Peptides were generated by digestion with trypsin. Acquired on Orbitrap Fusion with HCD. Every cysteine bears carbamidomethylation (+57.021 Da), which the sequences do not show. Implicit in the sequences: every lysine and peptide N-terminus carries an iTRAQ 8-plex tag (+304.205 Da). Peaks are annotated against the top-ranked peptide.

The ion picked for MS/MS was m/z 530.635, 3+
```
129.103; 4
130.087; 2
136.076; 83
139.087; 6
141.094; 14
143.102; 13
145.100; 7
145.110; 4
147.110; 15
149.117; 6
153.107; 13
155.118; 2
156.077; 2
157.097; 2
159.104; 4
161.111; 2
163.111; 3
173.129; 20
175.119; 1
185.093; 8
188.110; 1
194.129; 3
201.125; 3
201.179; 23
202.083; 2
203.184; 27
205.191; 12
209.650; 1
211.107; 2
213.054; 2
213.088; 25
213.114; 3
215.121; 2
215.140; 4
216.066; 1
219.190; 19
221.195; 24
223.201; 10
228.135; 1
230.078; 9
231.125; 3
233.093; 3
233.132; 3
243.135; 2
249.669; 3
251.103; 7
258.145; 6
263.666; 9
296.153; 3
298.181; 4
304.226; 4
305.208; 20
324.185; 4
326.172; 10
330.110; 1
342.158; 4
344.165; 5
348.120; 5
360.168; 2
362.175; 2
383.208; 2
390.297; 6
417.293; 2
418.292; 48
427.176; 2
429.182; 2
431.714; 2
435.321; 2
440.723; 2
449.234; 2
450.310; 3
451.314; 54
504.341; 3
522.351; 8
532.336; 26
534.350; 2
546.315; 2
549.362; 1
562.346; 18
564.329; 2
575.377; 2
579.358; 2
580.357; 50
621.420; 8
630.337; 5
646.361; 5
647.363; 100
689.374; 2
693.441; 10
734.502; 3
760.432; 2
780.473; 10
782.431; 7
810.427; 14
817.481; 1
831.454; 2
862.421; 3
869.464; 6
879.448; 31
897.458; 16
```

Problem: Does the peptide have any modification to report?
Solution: No, there is none to report.

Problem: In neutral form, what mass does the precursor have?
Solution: By the relation M = (m/z − 1.00728) × 3, M is 1588.883 Da.

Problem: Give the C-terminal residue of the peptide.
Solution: Lysine [K].

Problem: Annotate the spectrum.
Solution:
451.314: y(1)
580.357: y(2)
693.441: y(3)
780.473: y(4)
418.292: b(1)
532.336: b(2)
647.363: b(3)
810.427: b(4)
897.458: b(5)
562.346: y(2)-18
630.337: b(3)-17
879.448: b(5)-18
390.297: a(1)
504.341: a(2)
782.431: a(4)
869.464: a(5)
202.083: int. ND-28
230.078: int. ND
251.103: int. YS
136.076: immonium Y

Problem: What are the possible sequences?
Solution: LNDYSIEK
Match probability: 0.99
Other candidates: n/a

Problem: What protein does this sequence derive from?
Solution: Titin (A0A480SN35), residues 3341 to 3348 (other genes whose proteins hold it: 3).

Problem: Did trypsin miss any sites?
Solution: No missed sites.

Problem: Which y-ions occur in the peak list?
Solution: y1, y2, y3 and y4.

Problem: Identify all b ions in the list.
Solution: b1, b2, b3, b4 and b5.